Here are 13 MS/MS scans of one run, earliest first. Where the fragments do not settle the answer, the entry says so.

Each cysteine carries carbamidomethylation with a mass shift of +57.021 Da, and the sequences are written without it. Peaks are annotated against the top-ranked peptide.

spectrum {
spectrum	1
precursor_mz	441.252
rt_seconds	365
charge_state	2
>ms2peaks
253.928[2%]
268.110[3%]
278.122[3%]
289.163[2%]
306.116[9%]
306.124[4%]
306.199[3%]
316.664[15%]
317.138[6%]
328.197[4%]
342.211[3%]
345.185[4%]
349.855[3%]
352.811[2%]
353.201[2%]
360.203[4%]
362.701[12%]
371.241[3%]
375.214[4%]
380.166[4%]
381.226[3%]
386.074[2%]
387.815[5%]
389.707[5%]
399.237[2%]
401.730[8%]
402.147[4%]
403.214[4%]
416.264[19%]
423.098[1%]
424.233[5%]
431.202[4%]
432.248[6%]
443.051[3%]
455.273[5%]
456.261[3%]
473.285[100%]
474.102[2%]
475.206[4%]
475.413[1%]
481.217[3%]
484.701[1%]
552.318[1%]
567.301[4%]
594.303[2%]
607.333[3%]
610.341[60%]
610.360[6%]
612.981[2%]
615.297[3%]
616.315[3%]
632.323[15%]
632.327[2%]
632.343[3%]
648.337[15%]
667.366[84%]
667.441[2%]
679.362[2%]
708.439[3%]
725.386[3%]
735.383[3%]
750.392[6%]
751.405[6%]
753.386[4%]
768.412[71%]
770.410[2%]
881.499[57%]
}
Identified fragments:
ion	m/z
y4	416.264
y5 +G	473.285
y6 +H	610.341
y7 +G	667.366
y8 +T	768.412
b7	594.303
y3-NH3	342.211
y4-NH3	399.237
y5-NH3	456.261
p-H2O++	432.248
p	881.499
Ranking: {"LTGHGGALR": "firm"}

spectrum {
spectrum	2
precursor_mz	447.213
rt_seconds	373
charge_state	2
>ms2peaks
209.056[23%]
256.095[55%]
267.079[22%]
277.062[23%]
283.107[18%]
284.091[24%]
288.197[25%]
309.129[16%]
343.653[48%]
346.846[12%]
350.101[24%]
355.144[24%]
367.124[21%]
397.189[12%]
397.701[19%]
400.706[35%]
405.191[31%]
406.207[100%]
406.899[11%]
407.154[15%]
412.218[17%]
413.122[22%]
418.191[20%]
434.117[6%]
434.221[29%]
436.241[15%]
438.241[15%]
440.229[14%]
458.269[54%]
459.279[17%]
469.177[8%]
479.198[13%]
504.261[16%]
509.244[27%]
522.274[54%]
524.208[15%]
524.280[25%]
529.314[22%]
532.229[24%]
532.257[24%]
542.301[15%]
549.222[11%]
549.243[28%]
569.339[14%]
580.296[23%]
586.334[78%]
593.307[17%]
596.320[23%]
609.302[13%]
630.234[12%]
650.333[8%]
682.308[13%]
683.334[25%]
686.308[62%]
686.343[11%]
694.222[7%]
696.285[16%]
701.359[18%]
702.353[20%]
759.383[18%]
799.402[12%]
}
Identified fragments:
ion	m/z
y4	522.274
y5 +A	593.307
y6 +G	650.333
y4-CH4SO	458.269
y4-H2O	504.261
y6-CH4SO	586.334
y7-CH4SO	701.359
b3-H2O	283.107
b3-NH3	284.091
Ranking: {"QDGASM(+15.99)LR": "good"}

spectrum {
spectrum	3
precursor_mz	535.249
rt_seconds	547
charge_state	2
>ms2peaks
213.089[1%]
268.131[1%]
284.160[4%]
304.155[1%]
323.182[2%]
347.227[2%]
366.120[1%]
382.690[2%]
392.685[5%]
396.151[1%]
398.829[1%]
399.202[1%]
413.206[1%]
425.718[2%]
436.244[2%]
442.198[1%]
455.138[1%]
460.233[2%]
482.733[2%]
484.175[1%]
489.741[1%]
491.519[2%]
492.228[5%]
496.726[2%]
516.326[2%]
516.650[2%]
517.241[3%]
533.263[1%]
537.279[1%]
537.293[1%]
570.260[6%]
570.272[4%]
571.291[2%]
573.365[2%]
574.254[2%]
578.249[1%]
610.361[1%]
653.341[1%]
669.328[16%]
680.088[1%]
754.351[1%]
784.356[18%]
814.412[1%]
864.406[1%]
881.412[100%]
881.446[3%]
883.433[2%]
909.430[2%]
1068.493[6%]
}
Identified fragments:
ion	m/z
y4	570.260
y5 +V	669.328
y6 +D	784.356
y6++	392.685
y7 +P	881.412
y8-H2O++	482.733
b3-H2O	268.131
int. EHE	396.151
Ranking: {"STPDVEHER": "firm"}

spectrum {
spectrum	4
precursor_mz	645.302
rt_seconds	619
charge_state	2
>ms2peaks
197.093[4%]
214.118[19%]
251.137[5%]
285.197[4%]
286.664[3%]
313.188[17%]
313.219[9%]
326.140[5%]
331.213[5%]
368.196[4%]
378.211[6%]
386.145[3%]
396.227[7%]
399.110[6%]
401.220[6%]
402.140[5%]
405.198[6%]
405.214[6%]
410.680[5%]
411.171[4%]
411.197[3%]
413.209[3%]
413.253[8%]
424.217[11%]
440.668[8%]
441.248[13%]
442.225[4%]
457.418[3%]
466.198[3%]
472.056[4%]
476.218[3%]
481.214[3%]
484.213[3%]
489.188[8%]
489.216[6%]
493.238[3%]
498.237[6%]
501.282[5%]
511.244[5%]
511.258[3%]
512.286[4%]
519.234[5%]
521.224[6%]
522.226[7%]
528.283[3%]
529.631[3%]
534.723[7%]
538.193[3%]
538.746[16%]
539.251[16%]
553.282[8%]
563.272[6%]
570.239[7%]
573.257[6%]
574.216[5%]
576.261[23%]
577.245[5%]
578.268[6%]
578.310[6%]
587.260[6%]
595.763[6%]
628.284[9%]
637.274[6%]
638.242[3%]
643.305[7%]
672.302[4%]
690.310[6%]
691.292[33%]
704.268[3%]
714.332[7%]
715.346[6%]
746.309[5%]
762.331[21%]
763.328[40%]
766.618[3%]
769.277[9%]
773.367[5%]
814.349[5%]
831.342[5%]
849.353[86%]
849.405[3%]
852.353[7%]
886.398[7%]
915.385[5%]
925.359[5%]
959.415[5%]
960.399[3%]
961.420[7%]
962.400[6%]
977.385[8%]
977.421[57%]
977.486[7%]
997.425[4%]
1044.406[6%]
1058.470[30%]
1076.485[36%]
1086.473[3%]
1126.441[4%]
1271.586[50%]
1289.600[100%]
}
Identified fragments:
ion	m/z
y3 +EEK	405.198
y4 +N	519.234
y5 +G	576.261
y6 +D	691.292
y7 +A	762.331
y8 +S	849.353
y9 +Q	977.421
y9++	489.216
y10 +V	1076.485
y10++	538.746
y11++ +N	595.763
b2 +VN	214.118
b3 +V	313.188
b4 +Q	441.248
b5 +S	528.283
b7 +AD	714.332
y8-H2O	831.342
y9-H2O	959.415
y9-NH3	960.399
y10-H2O	1058.470
y11-NH3++	587.260
b2-NH3	197.093
b4-NH3	424.217
b5-NH3	511.258
b10-NH3	997.425
a3	285.197
a4	413.253
p	1289.600
y10++ iso1	539.251
Ranking: {"VNVQSADGNEEK": "firm"}

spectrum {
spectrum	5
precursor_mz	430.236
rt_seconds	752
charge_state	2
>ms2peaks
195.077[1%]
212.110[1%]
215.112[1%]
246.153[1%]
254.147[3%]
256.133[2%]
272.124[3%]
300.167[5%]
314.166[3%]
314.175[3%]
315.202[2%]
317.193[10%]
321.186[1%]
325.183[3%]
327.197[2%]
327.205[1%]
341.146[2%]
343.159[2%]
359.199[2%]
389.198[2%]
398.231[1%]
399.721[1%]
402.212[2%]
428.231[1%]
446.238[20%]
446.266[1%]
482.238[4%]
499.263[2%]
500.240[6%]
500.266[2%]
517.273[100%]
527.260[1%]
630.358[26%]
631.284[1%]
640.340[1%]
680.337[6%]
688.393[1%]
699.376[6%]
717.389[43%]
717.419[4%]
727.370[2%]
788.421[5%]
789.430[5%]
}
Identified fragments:
ion	m/z
y2 +AR	246.153
y3 +A	317.193
y4 +E	446.238
y5 +A	517.273
y6 +I	630.358
y7 +S	717.389
y7++	359.199
y8 +A	788.421
y3-NH3	300.167
y4-H2O	428.231
y4-NH3++	215.112
y5-H2O	499.263
y5-NH3	500.240
y7-H2O	699.376
b4-H2O	325.183
int. AEA	272.124
int. AEAA	343.159
y8 iso1	789.430
Ranking: {"AASIAEAAR": "firm"}

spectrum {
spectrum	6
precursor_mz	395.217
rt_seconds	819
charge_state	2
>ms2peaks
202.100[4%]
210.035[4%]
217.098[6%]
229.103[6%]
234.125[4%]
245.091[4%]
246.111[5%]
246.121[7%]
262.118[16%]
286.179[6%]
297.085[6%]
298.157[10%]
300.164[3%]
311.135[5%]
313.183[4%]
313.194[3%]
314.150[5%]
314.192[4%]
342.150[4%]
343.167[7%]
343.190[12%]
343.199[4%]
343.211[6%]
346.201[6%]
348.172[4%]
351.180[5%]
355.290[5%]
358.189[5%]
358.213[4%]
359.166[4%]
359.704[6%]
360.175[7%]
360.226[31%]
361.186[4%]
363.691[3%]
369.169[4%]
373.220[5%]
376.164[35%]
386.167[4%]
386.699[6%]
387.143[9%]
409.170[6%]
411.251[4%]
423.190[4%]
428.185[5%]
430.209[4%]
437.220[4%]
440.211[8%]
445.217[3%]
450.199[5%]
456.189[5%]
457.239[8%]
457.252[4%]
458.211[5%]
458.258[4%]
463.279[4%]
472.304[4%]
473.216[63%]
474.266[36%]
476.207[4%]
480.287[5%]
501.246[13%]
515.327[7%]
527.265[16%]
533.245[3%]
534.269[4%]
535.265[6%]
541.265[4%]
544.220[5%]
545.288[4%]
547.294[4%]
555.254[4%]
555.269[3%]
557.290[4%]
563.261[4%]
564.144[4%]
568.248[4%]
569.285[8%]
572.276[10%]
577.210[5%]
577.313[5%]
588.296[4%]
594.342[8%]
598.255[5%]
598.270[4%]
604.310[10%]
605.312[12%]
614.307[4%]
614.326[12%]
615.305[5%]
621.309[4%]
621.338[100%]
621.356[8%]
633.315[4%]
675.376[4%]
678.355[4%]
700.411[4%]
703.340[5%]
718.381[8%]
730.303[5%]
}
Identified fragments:
ion	m/z
y3 +NVK	360.226
y4 +N	474.266
y5 +F	621.338
y6 +P	718.381
y6++	359.704
b4	430.209
y3-NH3	343.199
y4-NH3	457.239
y5-NH3	604.310
y6-NH3++	351.180
b3-H2O	298.157
p-NH3++	386.699
int. FNN	376.164
int. PFNN	473.216
Ranking: {"APFNNVK": "good"}

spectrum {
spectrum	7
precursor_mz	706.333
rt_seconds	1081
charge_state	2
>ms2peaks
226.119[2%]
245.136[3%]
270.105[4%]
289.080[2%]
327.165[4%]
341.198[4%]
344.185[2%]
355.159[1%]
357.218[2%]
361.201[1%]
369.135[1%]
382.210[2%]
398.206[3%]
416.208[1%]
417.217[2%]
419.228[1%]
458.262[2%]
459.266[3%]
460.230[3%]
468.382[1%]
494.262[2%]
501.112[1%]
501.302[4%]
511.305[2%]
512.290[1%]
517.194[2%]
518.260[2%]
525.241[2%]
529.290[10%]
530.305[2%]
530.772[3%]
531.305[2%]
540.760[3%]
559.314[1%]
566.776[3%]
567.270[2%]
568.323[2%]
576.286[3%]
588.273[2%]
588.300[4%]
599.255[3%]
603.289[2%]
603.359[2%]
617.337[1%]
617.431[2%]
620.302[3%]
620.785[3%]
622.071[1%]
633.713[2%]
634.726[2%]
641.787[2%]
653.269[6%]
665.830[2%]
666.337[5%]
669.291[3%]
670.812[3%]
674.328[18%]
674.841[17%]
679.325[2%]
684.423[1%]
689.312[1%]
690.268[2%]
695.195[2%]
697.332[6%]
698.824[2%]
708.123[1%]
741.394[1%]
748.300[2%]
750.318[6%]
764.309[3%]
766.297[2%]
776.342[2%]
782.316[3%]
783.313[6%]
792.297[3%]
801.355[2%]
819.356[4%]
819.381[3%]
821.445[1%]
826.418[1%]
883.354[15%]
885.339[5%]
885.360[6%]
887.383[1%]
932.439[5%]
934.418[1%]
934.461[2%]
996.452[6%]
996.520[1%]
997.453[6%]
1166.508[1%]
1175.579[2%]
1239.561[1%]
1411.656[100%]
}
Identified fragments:
ion	m/z
y5	653.269
y6 +E	782.316
y7 +T	883.354
y8 +I	996.452
y10 +DK	1239.561
y11++ +T	670.812
b4	416.208
b5 +I	529.290
b10	1166.508
y4-CH4SO	460.230
y6-H2O	764.309
y7-CH4SO	819.356
y8-CH4SO	932.439
b3-H2O	270.105
b4-H2O	398.206
a5	501.302
p-CH4SO++	674.328
p-H2O++	697.332
y8 iso1	997.453
Ranking: {"ATDKITEEM(+15.99)MAR": "tentative", "ATDKITEEMM(+15.99)AR": "tentative"}
Same sequence; the site is what is uncertain.

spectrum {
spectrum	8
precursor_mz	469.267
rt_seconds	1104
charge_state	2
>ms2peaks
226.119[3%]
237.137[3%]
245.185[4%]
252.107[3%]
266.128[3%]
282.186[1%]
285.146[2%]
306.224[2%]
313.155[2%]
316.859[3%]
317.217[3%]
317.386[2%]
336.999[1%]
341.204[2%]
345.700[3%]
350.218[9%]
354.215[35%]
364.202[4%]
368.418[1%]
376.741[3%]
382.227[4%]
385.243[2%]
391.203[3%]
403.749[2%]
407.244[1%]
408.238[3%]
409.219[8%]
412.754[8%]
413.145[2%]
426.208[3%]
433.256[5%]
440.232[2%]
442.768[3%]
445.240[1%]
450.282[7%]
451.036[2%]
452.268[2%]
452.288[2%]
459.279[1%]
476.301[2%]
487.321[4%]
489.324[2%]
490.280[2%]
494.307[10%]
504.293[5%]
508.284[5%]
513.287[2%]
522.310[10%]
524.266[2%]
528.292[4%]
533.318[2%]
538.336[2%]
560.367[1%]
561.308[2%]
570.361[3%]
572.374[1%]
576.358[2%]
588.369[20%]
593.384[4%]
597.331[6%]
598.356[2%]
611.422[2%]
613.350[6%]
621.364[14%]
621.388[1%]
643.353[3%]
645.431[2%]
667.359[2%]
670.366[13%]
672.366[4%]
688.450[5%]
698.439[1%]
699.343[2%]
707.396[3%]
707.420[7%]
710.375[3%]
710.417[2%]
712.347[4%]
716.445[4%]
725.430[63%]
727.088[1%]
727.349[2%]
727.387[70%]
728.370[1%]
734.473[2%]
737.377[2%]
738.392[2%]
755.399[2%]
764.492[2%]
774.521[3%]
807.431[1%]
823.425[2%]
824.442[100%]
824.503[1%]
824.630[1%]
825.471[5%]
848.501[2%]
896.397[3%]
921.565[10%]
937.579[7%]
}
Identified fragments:
ion	m/z
y3 +FKR	450.282
y4 +Y	613.350
y5 +G	670.366
y6 +G	727.387
y6++	364.202
y7 +P	824.442
y3-NH3	433.256
Ranking: {"IPGGYFKR": "firm"}
Likely co-fragmented peptide: LVHTGLIGK, 2+, precursor 469.30. Ions: y3 317.217, b3 350.218, y5 487.321, b5 508.284, y6 588.369, y7 725.430, y8 824.503

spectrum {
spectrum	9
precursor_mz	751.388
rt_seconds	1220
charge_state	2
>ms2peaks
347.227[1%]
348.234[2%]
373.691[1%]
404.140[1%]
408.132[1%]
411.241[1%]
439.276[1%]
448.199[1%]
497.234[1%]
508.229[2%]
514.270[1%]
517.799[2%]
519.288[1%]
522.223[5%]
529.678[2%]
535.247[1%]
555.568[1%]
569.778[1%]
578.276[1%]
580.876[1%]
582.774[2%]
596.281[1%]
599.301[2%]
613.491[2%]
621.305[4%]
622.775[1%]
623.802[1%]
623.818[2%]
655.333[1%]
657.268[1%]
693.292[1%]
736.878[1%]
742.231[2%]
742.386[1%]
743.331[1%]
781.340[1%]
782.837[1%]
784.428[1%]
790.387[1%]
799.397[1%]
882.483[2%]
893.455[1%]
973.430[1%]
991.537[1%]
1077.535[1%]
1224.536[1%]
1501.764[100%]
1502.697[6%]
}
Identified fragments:
ion	m/z
y3 +SLK	347.227
y8	784.428
b4	522.223
b5 +V	621.305
b11++	578.276
p-H2O++	742.386
p	1501.764
Ranking: {"RSYDVPPPGGESLK": "good"}

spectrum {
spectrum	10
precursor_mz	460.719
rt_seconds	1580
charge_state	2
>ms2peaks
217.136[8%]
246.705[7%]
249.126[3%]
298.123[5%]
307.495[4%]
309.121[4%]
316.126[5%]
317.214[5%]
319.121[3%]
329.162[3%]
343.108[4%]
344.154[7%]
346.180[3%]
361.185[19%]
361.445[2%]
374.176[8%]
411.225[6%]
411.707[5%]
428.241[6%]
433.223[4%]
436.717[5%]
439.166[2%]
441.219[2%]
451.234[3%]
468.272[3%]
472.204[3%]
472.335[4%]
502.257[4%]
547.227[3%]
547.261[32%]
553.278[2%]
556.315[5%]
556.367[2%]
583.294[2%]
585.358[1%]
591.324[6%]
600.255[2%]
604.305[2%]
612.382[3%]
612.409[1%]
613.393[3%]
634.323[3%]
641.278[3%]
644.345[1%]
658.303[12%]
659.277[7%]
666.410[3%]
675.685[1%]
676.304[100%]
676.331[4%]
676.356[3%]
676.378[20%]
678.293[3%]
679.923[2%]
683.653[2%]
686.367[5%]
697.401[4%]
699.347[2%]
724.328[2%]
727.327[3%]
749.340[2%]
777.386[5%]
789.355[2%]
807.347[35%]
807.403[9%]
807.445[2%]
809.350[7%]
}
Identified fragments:
ion	m/z
y3 +ADR	361.185
y4 +W	547.261
y5 +E	676.304
y6 +M	807.347
b3 +LME	374.176
y3-NH3	344.154
y5-H2O	658.303
y5-NH3	659.277
a2	217.136
a3	346.180
Ranking: {"LMEWADR": "firm"}

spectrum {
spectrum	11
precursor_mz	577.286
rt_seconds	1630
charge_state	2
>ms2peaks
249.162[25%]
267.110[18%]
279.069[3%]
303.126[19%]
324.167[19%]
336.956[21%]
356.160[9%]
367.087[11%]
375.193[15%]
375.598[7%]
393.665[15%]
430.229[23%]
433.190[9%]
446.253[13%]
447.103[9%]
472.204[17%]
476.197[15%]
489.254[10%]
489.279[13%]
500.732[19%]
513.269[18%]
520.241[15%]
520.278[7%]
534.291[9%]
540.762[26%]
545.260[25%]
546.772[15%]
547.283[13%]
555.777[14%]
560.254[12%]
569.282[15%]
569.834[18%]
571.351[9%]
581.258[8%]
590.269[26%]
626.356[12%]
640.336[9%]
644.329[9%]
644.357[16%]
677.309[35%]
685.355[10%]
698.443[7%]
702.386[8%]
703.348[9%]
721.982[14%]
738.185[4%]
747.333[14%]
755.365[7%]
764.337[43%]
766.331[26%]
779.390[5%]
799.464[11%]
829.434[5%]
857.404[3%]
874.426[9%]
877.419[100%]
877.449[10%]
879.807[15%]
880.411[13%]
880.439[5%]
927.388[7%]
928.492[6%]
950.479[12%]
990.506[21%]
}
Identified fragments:
ion	m/z
y3 +AER	375.193
y6 +GMN	677.309
y7 +S	764.337
y8 +L	877.419
y9 +I	990.506
b5	534.291
b7 +MN	779.390
a2	249.162
Ranking: {"YILSGMNAER": "firm"}

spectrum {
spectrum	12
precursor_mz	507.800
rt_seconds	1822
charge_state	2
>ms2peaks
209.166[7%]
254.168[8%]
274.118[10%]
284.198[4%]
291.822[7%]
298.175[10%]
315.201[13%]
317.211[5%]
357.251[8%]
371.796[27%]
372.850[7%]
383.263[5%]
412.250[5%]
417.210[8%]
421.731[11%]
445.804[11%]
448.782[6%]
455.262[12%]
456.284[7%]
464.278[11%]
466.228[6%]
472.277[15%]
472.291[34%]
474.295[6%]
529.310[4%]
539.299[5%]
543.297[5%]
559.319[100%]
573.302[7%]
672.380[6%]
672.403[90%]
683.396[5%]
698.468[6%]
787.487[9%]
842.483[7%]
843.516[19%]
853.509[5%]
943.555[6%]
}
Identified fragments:
ion	m/z
y4	472.291
y5 +S	559.319
y6 +L	672.403
y9 +TGL	943.555
y9++	472.277
b5	456.284
y4-NH3	455.262
int. GLL	284.198
int. LSP	298.175
Ranking: {"ATGLLSPSLR": "good"}

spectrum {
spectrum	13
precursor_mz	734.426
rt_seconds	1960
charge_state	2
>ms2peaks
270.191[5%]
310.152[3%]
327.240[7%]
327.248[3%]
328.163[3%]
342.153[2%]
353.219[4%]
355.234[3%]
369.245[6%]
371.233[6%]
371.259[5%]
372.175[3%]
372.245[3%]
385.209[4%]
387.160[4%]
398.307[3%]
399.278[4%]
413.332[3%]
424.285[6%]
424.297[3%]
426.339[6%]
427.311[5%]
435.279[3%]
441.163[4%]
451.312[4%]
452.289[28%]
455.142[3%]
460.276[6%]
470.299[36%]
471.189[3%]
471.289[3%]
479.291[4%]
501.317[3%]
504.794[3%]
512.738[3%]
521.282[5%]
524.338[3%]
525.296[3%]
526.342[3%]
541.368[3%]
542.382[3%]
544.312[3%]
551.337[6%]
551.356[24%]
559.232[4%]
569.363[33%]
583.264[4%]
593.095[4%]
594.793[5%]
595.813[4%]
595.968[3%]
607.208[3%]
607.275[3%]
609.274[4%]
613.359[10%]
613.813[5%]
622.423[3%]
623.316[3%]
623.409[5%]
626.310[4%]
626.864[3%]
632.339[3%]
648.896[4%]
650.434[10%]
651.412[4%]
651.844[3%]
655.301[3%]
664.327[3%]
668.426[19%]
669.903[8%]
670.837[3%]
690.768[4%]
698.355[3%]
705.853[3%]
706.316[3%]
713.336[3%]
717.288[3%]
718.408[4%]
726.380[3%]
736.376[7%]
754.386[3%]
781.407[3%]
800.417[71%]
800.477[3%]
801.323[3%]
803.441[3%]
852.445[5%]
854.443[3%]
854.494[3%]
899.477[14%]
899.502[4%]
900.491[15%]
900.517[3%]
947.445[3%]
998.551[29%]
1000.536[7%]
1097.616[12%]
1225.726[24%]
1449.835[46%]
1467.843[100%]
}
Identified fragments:
ion	m/z
y4	460.276
y8	800.417
y9 +V	899.477
y10 +V	998.551
y11 +V	1097.616
y12 +K	1225.726
y12++	613.359
y13++ +I	669.903
b3 +EIK	371.233
b4 +V	470.299
b5 +V	569.363
b6 +V	668.426
b10++	504.794
b3-H2O	353.219
b4-H2O	452.289
b5-H2O	551.356
b6-H2O	650.434
b6-NH3	651.412
a5	541.368
p	1467.843
int. KVV	327.240
Ranking: {"EIKVVVPAGDLEAK": "firm"}

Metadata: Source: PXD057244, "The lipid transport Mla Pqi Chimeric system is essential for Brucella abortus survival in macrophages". Organism: Brucella abortus. Enzyme used for proteolysis: trypsin. The mass spectrometer used for acquisition was timsTOF Pro.